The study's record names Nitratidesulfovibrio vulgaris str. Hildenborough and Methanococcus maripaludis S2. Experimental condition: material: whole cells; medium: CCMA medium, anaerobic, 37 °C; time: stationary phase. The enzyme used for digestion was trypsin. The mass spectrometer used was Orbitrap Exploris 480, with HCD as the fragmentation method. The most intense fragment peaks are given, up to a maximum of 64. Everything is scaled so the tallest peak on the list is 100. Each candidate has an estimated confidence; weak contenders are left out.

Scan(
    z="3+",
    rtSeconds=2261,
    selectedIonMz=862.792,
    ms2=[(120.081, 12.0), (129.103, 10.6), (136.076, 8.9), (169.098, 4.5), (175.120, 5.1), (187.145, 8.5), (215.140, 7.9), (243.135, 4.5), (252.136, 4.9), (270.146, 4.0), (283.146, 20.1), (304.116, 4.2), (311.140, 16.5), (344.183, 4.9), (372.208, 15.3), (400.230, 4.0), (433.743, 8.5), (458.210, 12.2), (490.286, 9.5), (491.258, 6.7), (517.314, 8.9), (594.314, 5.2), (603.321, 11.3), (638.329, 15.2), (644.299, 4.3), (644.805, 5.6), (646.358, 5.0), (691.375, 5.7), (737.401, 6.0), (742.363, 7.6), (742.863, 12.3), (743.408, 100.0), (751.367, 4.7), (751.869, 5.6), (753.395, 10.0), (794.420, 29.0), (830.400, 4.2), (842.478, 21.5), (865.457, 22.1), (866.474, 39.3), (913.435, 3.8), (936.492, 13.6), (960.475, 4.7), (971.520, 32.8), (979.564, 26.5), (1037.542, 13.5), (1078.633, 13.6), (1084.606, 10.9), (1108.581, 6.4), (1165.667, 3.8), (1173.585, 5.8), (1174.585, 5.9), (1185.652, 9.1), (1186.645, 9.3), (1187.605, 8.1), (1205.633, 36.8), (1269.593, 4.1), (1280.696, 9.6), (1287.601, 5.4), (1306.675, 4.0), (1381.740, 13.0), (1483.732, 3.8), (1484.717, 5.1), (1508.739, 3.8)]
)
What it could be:
1) EARPDLALIVSDTPATAAGVFTTNR, probability 98%
Calculated monoisotopic mass: 2585.3449 Da
Intensity explained: 46%
Cleavages seen: 16 of 24
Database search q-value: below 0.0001
Protein's organism: Nitratidesulfovibrio vulgaris
Precursor neutral mass: 2585.354 Da
Order not fixed by the main ion series: E1-A7, T22-N24
Peak annotations:
immonium F 120.081
internal PA 169.098
y1 175.120
internal TPA-18 252.136
internal TPA 270.146
internal SDT 304.116
b8^2 433.743
b9^2 490.286
y4 491.258
y12-18^2 594.314
y12^2 603.321
y5 638.329
b13^2 691.375
y6 737.401
b7 753.395
y7 794.420
y8 865.457
b8 866.474
y9 936.492
b9 979.564
y10 1037.542
b10 1078.633
y11 1108.581
b11 1165.667
y12 1205.633
b12 1280.696
y13 1306.675
b13 1381.740
y15 1508.739
Probable second peptide in the scan: FYFIKEGEGDTLTIEVPEASLAR, 3+, precursor 862.45. Ions: b2 311.140, b3 458.210, y5 517.314, y6 646.358, y7 743.408, y8 842.478, y9 971.520, y10 1084.606, y11 1185.652, b11 1287.601